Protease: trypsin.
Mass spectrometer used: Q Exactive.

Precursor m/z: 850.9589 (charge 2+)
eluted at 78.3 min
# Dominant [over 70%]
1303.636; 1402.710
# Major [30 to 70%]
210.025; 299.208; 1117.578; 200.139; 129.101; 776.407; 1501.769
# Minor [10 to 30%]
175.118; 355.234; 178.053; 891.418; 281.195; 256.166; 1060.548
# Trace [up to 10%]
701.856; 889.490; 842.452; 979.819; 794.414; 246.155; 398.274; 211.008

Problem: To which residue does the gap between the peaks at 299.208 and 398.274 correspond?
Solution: A difference of 99.066 is observed; it matches valine (V), residue mass 99.068.

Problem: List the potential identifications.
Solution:
1. AKVVGEGGNLGMTQLAR (prob. 99%)

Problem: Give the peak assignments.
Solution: y1 (175.118), b2 (200.139), y2 (246.155), internal VVG (256.166), b3-H2O (281.195), b3 (299.208), b4 (398.274), y14++ (701.856), y7 (776.407), b9-H2O (794.414), precursor-NH3++ (842.452), y8 (889.490), y10 (1060.548), y11 (1117.578), y13 (1303.636), y14 (1402.710), y15 (1501.769)

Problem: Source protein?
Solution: NAD-specific glutamate dehydrogenase (gdhB, Q9HZE0), residues 1133 to 1149.

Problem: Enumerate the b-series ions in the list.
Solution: b2, b3 and b4.